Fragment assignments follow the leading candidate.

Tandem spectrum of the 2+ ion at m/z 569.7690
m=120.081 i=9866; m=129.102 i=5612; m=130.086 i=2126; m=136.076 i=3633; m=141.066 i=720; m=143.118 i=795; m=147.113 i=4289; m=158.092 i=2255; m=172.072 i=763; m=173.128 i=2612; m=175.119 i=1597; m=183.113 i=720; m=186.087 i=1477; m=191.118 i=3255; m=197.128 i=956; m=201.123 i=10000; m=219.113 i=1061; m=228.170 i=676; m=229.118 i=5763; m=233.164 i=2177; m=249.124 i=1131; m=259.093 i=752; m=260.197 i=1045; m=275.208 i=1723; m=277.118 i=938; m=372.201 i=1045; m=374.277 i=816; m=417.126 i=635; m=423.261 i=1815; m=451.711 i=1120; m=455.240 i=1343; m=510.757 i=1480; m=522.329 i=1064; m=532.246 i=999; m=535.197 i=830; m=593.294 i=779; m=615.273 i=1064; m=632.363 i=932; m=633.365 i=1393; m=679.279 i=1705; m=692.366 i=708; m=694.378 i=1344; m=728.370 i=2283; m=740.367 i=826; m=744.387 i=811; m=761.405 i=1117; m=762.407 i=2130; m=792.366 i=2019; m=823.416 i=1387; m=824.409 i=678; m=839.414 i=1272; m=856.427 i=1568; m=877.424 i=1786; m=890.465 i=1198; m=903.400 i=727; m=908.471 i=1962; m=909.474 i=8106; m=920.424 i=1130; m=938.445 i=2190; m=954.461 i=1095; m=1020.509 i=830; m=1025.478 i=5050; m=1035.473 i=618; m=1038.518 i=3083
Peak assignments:
ion	m/z
imm(F)	120.081
y1-NH3	158.092
y1	175.119
a2	191.118
b2	219.113
y7-H2O(2+)	451.711
y4	532.246
y5	679.279
y6-CH4SO	728.370
y6	792.366
y7-CH4SO	856.427
y7-NH3	903.400
y7	920.424
What it could be:
1. AFQLM[+15.9949]NNER (confidence 0.99)
Mods: oxidation on M5
Mass error: -0.2 ppm
Matched intensity: 23%
Backbone bonds with an ion: 5 of 8
Order not fixed by the main ion series: A1-F2, N6-E8
Probably mixed in: ISDEGDVYLK/2 at m/z 569.78, with y1 147.113, b2 201.123, y2 260.197, y3 423.261, y4 522.329, y6 694.378, y7 823.416, y8 938.445, y9 1025.478

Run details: Digestion enzyme: trypsin. Acquired on Orbitrap Exploris 480 with HCD.